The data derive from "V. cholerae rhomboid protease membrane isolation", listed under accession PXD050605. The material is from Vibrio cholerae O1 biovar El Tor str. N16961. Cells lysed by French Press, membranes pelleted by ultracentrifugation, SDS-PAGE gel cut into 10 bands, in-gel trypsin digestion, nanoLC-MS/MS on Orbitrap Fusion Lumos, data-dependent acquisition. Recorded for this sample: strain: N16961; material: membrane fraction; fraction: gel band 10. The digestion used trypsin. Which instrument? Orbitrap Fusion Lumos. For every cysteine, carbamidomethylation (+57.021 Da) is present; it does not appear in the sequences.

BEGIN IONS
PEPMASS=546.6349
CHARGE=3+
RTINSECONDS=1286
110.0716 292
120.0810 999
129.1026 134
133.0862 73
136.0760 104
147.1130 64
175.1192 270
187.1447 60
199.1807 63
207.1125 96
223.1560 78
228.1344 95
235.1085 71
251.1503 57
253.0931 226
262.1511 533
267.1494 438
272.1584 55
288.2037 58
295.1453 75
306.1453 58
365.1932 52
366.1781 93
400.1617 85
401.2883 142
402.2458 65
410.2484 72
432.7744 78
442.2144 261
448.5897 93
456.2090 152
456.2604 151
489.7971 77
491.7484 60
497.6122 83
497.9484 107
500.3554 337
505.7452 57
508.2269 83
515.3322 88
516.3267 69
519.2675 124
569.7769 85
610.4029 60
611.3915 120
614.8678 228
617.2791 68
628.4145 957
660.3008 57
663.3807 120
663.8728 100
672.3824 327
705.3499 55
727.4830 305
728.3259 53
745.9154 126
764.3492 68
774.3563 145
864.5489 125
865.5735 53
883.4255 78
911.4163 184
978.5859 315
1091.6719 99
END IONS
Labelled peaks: 175.1192 (y1), 288.2037 (y2), 401.2883 (y3), 500.3554 (y4), 628.4145 (y5), 727.4830 (y6), 864.5489 (y7), 432.7744 (y7++), 978.5859 (y8), 489.7971 (y8++), 1091.6719 (y9), 614.8678 (y10++), 410.2484 (y10+++), 672.3824 (y11++), 448.5897 (y11+++), 745.9154 (y12++), 497.6122 (y12+++), 295.1453 (b2), 774.3563 (b6), 911.4163 (b7), 456.2090 (b7++), 505.7452 (b8++), 569.7769 (b9++), 611.3915 (y5-NH3), 663.3807 (y11-H2O++), 663.8728 (y11-NH3++), 267.1494 (a2), 883.4255 (a7), 223.1560 (internal HI-CO), 228.1344 (internal IN), 251.1503 (internal HI), 253.0931 (internal DH), 365.1932 (internal HIN), 366.1781 (internal DHI), 400.1617 (internal FDH), 110.0716 (Imm-H), 120.0810 (Imm-F), 497.9484 (y12+++ 13C)
Sequences that fit:
  FFDHINHVQVILR 99%
Theoretical neutral mass: 1636.8838 Da
Error: -0.6 ppm
Backbone bonds with an ion: 12 of 12
Organism: Vibrio cholerae
Order taken from the database: none